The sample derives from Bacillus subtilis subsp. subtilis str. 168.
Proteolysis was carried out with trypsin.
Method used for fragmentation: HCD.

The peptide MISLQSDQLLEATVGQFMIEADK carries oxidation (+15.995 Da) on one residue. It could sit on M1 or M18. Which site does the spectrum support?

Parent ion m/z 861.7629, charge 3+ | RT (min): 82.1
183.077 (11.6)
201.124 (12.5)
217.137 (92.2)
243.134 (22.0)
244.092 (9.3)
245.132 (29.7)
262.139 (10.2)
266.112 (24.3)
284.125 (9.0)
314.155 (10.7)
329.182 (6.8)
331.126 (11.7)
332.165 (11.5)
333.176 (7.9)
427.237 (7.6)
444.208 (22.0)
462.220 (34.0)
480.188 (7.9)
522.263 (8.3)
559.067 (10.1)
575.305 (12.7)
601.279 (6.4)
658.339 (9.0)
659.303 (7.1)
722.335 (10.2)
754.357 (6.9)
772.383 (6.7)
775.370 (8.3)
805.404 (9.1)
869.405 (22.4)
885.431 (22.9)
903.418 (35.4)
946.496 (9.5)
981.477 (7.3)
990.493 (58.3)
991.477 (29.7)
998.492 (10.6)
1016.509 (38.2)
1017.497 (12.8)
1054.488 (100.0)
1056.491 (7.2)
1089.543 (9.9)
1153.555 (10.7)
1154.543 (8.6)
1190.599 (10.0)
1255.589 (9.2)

On the basis of b8 at 903.418, b9 at 1016.509 and y9 at 1054.488, the site that fits is M18, not M1. The residue carrying it is M18: MISLQSDQLLEATVGQFM(+15.99)IEADK.

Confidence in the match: secure, 99%
Peak identities: internal IS at 201.12 | a2 at 217.14 | internal LE at 243.13 | internal DQ at 244.09 | b2 at 245.13 | y2 at 262.14 | b3-H2O at 314.16 | internal SLQ at 329.18 | internal QSD at 331.13 | b3 at 332.17 | y3 at 333.18 | b4-H2O at 427.24 | y4-H2O at 444.21 | y4 at 462.22 | internal GQFM(+15.99) at 480.19 | y5 at 575.31 | y6-CH4SO at 658.34 | y6 at 722.34 | b7 at 775.37 | y7-CH4SO at 805.40 | y7 at 869.41 | b8 at 903.42 | y9-CH4SO at 990.49 | b9-H2O at 998.49 | b9 at 1016.51 | y9 at 1054.49 | y10 at 1153.56 | y11-CH4SO at 1190.60